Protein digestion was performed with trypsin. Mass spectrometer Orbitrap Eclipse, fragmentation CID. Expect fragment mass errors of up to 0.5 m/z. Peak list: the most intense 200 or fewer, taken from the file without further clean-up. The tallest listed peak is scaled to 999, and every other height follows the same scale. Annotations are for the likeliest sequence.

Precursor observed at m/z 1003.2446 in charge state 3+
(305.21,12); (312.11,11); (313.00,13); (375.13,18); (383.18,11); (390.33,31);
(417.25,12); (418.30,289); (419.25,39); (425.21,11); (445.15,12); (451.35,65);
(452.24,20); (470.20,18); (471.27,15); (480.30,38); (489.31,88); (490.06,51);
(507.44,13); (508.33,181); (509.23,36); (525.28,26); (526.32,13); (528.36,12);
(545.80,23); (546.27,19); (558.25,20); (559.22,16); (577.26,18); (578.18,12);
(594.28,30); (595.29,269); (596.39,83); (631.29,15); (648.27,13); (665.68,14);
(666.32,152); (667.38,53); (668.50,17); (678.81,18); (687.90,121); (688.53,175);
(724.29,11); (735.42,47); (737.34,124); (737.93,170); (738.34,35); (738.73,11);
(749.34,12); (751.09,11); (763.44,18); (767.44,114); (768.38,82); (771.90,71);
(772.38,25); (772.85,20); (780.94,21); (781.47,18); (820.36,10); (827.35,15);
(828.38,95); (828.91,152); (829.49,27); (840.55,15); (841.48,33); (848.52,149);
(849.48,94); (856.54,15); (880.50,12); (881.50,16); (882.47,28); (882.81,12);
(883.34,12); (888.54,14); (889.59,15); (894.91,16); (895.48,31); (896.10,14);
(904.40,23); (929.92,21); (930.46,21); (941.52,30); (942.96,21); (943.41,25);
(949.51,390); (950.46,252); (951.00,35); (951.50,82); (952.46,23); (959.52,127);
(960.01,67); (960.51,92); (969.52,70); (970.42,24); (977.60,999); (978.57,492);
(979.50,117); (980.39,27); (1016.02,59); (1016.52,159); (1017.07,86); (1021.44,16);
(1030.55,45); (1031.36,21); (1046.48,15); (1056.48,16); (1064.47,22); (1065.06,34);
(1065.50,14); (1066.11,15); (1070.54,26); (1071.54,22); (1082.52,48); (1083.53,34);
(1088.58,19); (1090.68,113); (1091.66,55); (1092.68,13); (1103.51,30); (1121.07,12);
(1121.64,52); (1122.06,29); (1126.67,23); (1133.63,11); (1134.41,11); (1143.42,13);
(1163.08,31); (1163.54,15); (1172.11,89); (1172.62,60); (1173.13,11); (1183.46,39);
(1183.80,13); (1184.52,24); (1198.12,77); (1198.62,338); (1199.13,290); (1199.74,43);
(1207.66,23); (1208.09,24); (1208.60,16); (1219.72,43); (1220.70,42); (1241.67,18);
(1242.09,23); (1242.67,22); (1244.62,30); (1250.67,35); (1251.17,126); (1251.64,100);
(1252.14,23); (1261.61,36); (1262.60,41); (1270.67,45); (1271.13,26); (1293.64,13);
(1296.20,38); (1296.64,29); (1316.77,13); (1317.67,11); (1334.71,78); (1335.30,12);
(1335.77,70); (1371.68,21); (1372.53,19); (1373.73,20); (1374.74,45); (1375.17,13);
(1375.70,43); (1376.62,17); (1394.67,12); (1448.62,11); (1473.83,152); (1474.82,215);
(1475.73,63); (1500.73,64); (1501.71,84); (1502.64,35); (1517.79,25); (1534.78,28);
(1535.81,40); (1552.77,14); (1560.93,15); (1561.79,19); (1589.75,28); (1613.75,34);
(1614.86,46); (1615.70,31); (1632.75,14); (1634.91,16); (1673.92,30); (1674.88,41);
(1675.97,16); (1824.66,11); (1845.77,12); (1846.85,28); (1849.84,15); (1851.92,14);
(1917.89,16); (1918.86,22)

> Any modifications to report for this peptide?
Modified: yes (a TMTpro tag on the N-terminus and a TMTpro tag on K23).

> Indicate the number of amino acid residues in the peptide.
23 amino acid residues.

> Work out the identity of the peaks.
451.35 y1 +K[TMTpro], 508.33 y2 +G, 595.29 y3 +S, 666.32 y4 +A, 767.44 y5 +T, 977.60 y7 +PL, 489.31 y7^2, 1090.68 y8 +L, 545.80 y8^2, 1219.72 y9 +E, 1334.71 y10 +D, 1534.78 y12 +SL, 418.30 b1 +[TMTpro]-L, 735.42 b4 +PGY, 848.52 b5 +L, 949.51 b6 +T, 1261.61 b9 +PSQ, 1374.74 b10 +L, 687.90 b10^2, 1473.83 b11 +V, 737.93 b11^2, 780.94 b12^2 +S, 1673.92 b13 +L, 1016.52 b16^2 +DEL, 1172.11 b19^2 +PLT, 1251.17 b21^2 +AS, 1244.62 b9-NH3, 828.38 b13-H2O^2, 1198.62 b20-H2O^2, 390.33 a1, 959.52 b15^2 or y7-H2O, 419.25 b1 13C, 452.24 y1 13C, 509.23 y2 13C, 596.39 y3 13C, 667.38 y4 13C, 849.48 b5 13C, 950.46 b6 13C, 978.57 y7 13C, 1091.66 y8 13C

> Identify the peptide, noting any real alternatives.
[TMTpro]-LPGYLTPSQLVSLDELPLTASGK[TMTpro]
Reliability: 99%

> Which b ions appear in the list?
b1, b4, b5, b6, b9, b10, b11, b12, b13, b16, b19 and b21.

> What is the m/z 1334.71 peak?
m/z 1334.71 corresponds to y10, i.e. the last 10 residues (DELPLTASGK), charge 1+.

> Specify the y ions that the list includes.
y1, y2, y3, y4, y5, y7, y8, y9, y10 and y12.

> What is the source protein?
Siderophore biosynthesis non-ribosomal peptide synthetase modules, Bacillibactin synthetase component F (KY5_0303c, A0A291Q0R2), residues 934 to 956.